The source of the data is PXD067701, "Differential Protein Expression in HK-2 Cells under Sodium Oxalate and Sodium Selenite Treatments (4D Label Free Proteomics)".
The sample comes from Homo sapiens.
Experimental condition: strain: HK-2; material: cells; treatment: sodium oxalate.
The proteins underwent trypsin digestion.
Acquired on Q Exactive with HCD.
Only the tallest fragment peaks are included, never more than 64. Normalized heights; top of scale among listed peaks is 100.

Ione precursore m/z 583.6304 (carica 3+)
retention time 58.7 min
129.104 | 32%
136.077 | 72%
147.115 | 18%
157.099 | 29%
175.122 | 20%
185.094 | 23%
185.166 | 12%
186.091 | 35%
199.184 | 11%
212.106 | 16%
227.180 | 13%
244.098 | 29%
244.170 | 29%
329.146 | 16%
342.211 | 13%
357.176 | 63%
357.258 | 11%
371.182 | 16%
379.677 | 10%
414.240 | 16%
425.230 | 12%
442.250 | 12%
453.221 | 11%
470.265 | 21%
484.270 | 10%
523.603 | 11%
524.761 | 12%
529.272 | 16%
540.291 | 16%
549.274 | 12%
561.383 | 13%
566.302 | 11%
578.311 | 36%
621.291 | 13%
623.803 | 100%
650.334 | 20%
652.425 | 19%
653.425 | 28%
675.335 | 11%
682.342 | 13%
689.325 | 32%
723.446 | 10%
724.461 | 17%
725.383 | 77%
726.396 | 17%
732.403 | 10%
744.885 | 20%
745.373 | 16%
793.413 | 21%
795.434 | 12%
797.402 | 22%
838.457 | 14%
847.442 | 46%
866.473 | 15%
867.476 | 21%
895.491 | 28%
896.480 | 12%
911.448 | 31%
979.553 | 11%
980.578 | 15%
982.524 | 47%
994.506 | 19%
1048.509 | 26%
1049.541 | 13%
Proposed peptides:
1. YPNVNIHNFTTSWR | 98%
Modifications: none | Elemental formula: C80H113N23O22 | Monoisotopic mass: 1747.8431 Da | Matched intensity: 18% | Bond coverage: 7 of 13 | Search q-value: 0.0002 | Termini: one end was not made by the enzyme
Assignments: 136.077 -> Y immonium, 911.448 -> y7+, 1048.509 -> y8+, 797.402 -> y6+, 793.413 -> y13++, 744.885 -> y12++, 175.122 -> y1+, 650.334 -> y5+, 529.272 -> y13+++, 524.761 -> y8++